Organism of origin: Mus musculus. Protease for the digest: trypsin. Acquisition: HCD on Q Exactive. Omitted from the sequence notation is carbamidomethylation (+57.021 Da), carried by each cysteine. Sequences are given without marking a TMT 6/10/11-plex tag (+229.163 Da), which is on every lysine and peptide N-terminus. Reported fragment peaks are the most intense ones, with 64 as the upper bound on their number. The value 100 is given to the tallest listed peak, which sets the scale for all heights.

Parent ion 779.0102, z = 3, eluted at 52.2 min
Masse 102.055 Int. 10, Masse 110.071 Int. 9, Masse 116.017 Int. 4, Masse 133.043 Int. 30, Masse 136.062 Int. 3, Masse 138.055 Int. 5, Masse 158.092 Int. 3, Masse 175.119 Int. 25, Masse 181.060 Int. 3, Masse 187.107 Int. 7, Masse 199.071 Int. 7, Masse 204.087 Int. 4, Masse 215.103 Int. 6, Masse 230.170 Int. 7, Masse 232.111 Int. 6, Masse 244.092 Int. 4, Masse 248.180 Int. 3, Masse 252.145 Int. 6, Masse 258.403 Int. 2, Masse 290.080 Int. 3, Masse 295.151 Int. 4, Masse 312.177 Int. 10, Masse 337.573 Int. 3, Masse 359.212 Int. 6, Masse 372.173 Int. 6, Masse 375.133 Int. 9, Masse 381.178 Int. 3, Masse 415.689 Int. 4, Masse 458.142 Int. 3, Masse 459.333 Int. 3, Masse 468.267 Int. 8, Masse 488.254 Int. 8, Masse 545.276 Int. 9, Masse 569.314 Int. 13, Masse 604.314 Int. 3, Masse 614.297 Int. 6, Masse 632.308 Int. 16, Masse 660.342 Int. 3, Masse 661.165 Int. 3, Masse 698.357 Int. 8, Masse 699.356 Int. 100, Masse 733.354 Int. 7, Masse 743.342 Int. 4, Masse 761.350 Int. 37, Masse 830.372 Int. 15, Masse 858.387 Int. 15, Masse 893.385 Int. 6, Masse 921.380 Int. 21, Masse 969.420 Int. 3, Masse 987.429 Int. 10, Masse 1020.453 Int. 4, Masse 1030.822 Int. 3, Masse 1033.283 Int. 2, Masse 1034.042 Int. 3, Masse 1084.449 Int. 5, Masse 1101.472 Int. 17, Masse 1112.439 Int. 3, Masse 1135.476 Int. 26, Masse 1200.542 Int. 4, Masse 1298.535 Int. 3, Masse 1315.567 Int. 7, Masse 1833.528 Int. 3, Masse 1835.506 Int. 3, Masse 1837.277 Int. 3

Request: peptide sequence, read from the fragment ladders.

With m/z 779.0102 and charge 3+, the precursor has a neutral mass of 2334.009 Da.

Start at 19.018 (water plus a proton) and follow the y series from the C-terminus:
y1 175.119: +156.101 = R
y2 312.177: +137.058 = H
y? 468.267: +156.090 = maybe R, or G + V; order not shown
y? 569.314: +101.047 = T
y? 698.357: +129.043 = E
y? 858.387: +160.030 = C(+57.02)
y? 987.429: +129.042 = E
y? 1101.472: +114.043 = N
y? 1200.542: +99.070 = V
y? 1315.567: +115.025 = D
MH+ minus the last y ion: 1019.45 = residues not identified by this step

In the b series, reading runs from the N-terminus and begins at a proton (1.007):
b1 359.212: +358.205 = E with the terminal +229.16
b2 488.254: +129.042 = E
b3 545.276: +57.022 = G
b4 632.308: +87.032 = S
b5 761.350: +129.042 = E
b6 921.380: +160.030 = C(+57.02)
b7 1020.453: +99.073 = V
b8 1135.476: +115.023 = D

Reading, N- to C-terminus: EEGSECVDVNECET[156.090]HR (unresolved stretches are given as masses).

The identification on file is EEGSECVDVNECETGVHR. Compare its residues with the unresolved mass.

156.090 Da is GV, whose residues add up to 156.090.
Peptide mass: 2334.006 Da (calculated).

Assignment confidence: very strong, 99%
Explained peaks: 761.350 is b5; 133.043 is imm C(cam); 1135.476 is b8; 175.119 is y1; 921.380 is b6; 1101.472 is y9; 632.308 is b4; 858.387 is y7; 569.314 is y5; 102.055 is imm E; 312.177 is y2; 987.429 is y8; 545.276 is b3; 110.071 is imm H; 375.133 is internal-CVD; 698.357 is y6; 488.254 is b2; 468.267 is y4; 733.354 is a5; 187.107 is internal-VD-CO; 230.170 is tag ion; 1315.567 is y11; 614.297 is b4-H2O; 893.385 is a6; 215.103 is internal-VD; 359.212 is b1; 1084.449 is y9-NH3; 295.151 is y2-NH3; 1200.542 is y10; 244.092 is internal-NE; 743.342 is b5-H2O; 1020.453 is b7; 604.314 is a4; 290.080 is internal-EC; 969.420 is y8-H2O; 1298.535 is y11-NH3; 158.092 is y1-NH3